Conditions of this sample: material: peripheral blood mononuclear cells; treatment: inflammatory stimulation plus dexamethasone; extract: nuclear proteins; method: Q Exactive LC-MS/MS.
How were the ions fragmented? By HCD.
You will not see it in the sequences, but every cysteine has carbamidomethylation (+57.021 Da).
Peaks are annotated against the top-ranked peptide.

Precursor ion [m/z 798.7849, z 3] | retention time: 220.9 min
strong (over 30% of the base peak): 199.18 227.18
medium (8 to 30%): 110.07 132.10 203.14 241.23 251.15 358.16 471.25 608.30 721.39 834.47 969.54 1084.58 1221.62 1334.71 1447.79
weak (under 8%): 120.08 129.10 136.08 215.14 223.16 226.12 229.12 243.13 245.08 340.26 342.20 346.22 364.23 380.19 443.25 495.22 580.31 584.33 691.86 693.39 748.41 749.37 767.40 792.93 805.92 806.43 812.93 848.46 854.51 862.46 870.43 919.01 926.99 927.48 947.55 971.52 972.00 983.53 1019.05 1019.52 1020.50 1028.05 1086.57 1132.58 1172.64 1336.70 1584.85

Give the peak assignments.
199.18: a2 | 227.18: b2 | 110.07: immonium H | 1221.62: y11 | 1334.71: y12 | 132.10: y1 | 969.54: y9 | 251.15: int(IH) | 471.25: int(ILDE) | 358.16: int(LDE) | 203.14: y2 | 1447.79: y13 | 854.51: y8 | 495.22: int(DEIH) | 340.26: b3 | 947.55: b8 | 792.93: y14^2+ | 342.20: int(ILD) | 1028.05: y18^2+ | 223.16: int(IH-28) | 364.23: int(IHL) | 245.08: int(DE) | 1584.85: y14 | 229.12: int(LD) | 380.19: int(EIH) | 243.13: int(EI) | 215.14: int(EI-28) | 1019.05: y18-18^2+

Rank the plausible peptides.
1. LIILDEIHLLHDDRGPVLEAL: high